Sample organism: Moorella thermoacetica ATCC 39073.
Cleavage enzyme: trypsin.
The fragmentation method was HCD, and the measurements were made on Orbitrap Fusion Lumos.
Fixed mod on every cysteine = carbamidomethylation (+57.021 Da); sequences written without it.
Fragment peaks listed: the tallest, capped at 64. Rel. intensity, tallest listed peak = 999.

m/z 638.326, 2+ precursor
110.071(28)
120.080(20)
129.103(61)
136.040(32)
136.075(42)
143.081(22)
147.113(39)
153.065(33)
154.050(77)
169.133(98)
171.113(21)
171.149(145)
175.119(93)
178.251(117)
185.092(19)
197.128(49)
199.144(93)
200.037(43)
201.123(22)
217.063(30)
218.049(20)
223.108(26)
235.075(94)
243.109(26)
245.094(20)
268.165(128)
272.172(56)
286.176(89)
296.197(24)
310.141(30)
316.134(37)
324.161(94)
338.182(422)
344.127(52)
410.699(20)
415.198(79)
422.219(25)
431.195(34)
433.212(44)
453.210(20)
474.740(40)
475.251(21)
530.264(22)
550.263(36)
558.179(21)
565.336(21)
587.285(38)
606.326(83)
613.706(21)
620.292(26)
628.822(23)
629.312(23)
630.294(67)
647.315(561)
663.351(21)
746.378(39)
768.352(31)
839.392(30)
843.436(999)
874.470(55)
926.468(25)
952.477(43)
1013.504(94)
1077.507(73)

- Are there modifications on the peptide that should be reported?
  Yes: oxidation on M4.

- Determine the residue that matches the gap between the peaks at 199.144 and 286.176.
  Observed 87.032, residue mass 87.032, matched to serine (S).

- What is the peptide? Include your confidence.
  VVSM[+15.9949]PVPPDYR
Estimated probability: 99%

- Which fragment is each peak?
  175.119 [y1]; 338.182 [y2]; 453.210 [y3]; 550.263 [y4]; 647.315 [y5]; 324.161 [y5++]; 746.378 [y6]; 843.436 [y7]; 422.219 [y7++]; 1077.507 [y9]; 199.144 [b2]; 286.176 [b3]; 433.212 [b4]; 530.264 [b5]; 630.294 [y5-NH3]; 926.468 [y8-CH4SO]; 1013.504 [y9-CH4SO]; 268.165 [b3-H2O]; 415.198 [b4-H2O]; 565.336 [b6-CH4SO]; 874.470 [b9-CH4SO]; 171.149 [a2]; 606.326 [p-CH4SO++]; 629.312 [p-H2O++]; 169.133 [internal PV-CO]; 197.128 [internal PV]; 217.063 [internal SM[+15.9949]-H2O]; 235.075 [internal SM[+15.9949]]; 245.094 [internal M[+15.9949]P]; 310.141 [internal PPD]; 431.195 [internal VSM[+15.9949]P]; 136.075 [immonium Y]